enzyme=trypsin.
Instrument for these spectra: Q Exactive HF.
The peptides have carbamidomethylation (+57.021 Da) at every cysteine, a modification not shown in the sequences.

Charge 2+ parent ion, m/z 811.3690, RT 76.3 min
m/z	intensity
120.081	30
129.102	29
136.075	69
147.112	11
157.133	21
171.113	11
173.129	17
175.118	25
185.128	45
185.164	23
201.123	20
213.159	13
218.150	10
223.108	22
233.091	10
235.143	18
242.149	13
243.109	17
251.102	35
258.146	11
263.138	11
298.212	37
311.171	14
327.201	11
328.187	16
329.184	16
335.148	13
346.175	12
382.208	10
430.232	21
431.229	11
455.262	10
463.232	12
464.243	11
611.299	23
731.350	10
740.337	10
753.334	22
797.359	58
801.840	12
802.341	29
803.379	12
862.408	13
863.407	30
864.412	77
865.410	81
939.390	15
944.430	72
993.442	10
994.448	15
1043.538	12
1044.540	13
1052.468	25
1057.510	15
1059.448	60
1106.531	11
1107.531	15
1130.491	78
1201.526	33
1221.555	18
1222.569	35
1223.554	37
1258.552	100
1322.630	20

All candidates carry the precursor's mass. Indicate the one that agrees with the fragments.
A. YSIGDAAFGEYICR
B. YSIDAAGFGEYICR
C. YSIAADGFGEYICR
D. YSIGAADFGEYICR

D
The b and y ions that match come to 9 for A, 8 for B, 8 for C and 11 for D.

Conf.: 0.99
Peak annotations: [(120.081, "immonium F"), (136.075, "immonium Y"), (171.113, "internal-IG"), (173.129, "internal-SI-CO"), (175.118, "y1"), (201.123, "internal-SI"), (223.108, "a2"), (233.091, "b2-H2O"), (242.149, "internal-IGA"), (251.102, "b2"), (258.146, "internal-SIG"), (335.148, "y2"), (346.175, "b3-H2O"), (611.299, "y4"), (740.337, "y5"), (797.359, "y6"), (944.430, "y7"), (1059.448, "y8"), (1130.491, "y9"), (1201.526, "y10"), (1258.552, "y11")]
Likely co-fragmented peptide: VINQILTEMDGMGAK, 2+, precursor 810.41. Ions: y1 147.112, b2 213.159, y2 218.150, b3 327.201, b4 455.262, y5 463.232, y9 939.390, y10 1052.468